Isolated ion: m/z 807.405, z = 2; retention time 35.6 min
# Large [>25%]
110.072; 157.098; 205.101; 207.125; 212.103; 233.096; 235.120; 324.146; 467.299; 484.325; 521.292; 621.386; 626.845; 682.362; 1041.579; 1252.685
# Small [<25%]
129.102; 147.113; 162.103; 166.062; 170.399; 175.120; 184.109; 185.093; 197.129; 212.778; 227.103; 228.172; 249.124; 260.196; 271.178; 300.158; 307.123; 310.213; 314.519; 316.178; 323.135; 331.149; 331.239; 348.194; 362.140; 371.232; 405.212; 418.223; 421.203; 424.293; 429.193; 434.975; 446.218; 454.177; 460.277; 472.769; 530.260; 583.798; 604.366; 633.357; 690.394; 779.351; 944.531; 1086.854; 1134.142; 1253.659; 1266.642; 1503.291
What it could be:
1. TMEPNPHWHPVLR - 0.99
Molecular formula: C73H108N22O18S
Calculated monoisotopic mass: 1612.7933 Da
Explained intensity: 71%
Cleavages seen: 7 of 12
Protein match: Alpha-ketoglutarate-dependent dioxygenase alkB homolog 3 (ALKBH3, Q96Q83)
Protein's organism: Homo sapiens
Precursor neutral mass: 1612.795 Da
Order not fixed by the main ion series: T1-M2, P4-N5, H7-W8, P10-L12
Fragment assignments:
y(1) +R: 175.120
y(4) +PVL: 484.325
y(5) +H: 621.386
y(7) +HW: 944.531
y(7)²⁺: 472.769
y(8) +P: 1041.579
y(8)²⁺: 521.292
y(10) +PN: 1252.685
y(10)²⁺: 626.845
b(2) +TM: 233.096
b(3) +E: 362.140
y(2)-NH3: 271.178
y(4)-NH3: 467.299
y(5)-NH3: 604.366
y(11)-H2O²⁺: 682.362
a(2): 205.101
internal PN-CO: 184.109
internal PV: 197.129
internal PH-CO: 207.125
internal PN: 212.103
internal EP: 227.103
internal PH: 235.120
internal PVL: 310.213
internal HW: 324.146
internal PHW: 421.203
internal PNPH: 446.218
imm. H: 110.072

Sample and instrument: In terms of species, the sample is from Homo sapiens. Note that fragmentation was by HCD.